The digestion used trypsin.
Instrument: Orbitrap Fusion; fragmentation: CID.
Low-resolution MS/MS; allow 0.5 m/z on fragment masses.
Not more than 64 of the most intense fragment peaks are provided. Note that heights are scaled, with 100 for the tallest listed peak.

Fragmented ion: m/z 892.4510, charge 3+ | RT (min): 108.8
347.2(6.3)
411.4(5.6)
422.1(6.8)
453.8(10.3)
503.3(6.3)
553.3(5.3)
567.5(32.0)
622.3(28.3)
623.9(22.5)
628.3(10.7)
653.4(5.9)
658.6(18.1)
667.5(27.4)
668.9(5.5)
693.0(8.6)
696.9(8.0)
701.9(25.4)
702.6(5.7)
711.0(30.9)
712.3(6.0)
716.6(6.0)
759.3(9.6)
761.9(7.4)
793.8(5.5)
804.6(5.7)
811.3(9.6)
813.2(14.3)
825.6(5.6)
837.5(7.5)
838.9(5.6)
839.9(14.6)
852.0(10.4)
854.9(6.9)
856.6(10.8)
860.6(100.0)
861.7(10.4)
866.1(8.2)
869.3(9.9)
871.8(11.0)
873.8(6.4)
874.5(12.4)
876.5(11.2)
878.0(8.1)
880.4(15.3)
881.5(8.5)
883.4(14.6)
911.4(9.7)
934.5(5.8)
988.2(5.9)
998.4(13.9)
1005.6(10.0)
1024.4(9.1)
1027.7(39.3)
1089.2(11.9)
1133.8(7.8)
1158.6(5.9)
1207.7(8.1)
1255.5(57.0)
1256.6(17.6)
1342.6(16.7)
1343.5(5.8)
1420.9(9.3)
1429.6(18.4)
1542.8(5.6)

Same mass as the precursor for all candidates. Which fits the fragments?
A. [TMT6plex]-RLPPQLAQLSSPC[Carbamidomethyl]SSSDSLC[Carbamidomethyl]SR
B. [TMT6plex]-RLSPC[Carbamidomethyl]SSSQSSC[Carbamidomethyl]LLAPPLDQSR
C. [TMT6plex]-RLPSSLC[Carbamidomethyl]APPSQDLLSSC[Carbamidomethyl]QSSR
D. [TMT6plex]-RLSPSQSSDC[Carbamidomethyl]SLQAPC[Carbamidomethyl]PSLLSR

Best fit: A
Looking at matched b and y ions, we get 29 for A, 5 for B, 6 for C and 4 for D.

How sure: very high
Assigned peaks:
  347.2 b4^2+
  411.4 b5^2+
  422.1 y3
  503.3 b7^2+
  567.5 b8^2+
  622.3 y5
  623.9 b9^2+
  628.3 y11^2+
  667.5 b10^2+
  701.9 b11-18^2+
  711.0 b11^2+
  804.6 b5-17
  839.9 b13^2+
  871.8 y16^2+
  883.4 b14^2+
  911.4 y8
  934.5 b6
  998.4 y9
  1005.6 b7
  1027.7 b17^2+
  1089.2 y20^2+
  1133.8 b8
  1158.6 y10
  1207.7 b20^2+
  1255.5 y11
  1256.6 y11 isotope
  1342.6 y12
  1343.5 y12 isotope
  1420.9 b11
  1429.6 y13
  1542.8 y14